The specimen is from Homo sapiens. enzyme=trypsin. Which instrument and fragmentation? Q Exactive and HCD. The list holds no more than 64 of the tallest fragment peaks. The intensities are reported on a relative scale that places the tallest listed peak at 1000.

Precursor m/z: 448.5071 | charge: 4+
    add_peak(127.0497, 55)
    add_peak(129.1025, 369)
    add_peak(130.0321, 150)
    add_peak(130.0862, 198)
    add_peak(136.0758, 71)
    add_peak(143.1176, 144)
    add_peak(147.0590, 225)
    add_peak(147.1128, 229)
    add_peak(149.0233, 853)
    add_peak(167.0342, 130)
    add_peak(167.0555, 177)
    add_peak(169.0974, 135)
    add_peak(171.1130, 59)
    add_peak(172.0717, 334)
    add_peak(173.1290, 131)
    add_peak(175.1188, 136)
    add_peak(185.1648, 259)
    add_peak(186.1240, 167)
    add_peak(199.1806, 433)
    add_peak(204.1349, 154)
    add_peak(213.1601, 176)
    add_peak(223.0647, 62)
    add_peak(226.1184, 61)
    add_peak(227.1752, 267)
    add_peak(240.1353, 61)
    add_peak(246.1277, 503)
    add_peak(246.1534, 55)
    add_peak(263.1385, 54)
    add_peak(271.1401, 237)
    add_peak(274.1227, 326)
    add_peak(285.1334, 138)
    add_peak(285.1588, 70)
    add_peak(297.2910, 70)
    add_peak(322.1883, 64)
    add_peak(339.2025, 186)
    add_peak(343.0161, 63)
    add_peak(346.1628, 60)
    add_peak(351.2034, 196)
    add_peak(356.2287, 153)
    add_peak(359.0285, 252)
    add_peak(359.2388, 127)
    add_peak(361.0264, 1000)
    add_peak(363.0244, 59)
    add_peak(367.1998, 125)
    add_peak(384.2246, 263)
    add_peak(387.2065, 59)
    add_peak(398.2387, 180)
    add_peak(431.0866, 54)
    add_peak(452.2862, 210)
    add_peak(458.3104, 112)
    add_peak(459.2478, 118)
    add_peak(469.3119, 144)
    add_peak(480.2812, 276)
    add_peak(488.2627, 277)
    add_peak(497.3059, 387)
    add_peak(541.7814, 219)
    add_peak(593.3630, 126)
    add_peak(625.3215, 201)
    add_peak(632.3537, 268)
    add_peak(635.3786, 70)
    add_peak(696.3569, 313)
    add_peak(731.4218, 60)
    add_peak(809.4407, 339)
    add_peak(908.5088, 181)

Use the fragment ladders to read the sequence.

Converting the precursor at m/z 448.5071 (4+) to neutral mass gives 1789.999 Da.

In the y series, reading runs from the C-terminus and begins at water plus a proton (19.018):
y1 147.1128: +128.0950 = K
y2 204.1349: +57.0221 = G
y3 351.2034: +147.0685 = F
y4 488.2627: +137.0593 = H
y5 625.3215: +137.0588 = H
y6 696.3569: +71.0354 = A
y7 809.4407: +113.0838 = L/I
y8 908.5088: +99.0681 = V
Taking the last y ion from MH+ leaves 882.50 = a stretch of undetermined residues

For the b series, read from the N-terminus and start from a proton (1.007):
b2 227.1752: +226.1679 = possibly L/I + L/I
b4 398.2387: +171.0635 = a gap that fits G + N (order open)
b5 497.3059: +99.0672 = V

The complement of y 908.5088 lies 386.20 from b 497.3059: a stretch of undetermined residues

Result: [gap 226.1679][gap 171.0635]V[gap 386.20]VLAHHFGK, incomplete where a mass is shown. Mass does not tell L from I, so L stands for either.

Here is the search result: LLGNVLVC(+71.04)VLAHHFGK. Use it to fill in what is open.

Gap 226.1679 -> LL (226.168)
Gap 171.0635 -> GN (171.064)
Gap 386.20 -> LVC(+71.04) (386.199)
Whole peptide: calculated 1790.003 Da, measured 1789.999.

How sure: 99%
Ion assignments:
* 147.1128 = y1
* 204.1349 = y2
* 351.2034 = y3
* 488.2627 = y4
* 625.3215 = y5
* 696.3569 = y6
* 809.4407 = y7
* 908.5088 = y8
* 541.7814 = y9++
* 227.1752 = b2
* 398.2387 = b4
* 497.3059 = b5
* 129.1025 = y1-H2O
* 130.0862 = y1-NH3
* 186.1240 = y2-H2O
* 480.2812 = b5-NH3
* 593.3630 = b6-NH3
* 199.1806 = a2
* 469.3119 = a5
* 271.1401 = int(GNV)
* 322.1883 = int(LAH)
* 346.1628 = int(AHH)
* 384.2246 = int(LGNV)
* 387.2065 = int(LVC(+71.04))
* 459.2478 = int(LAHH)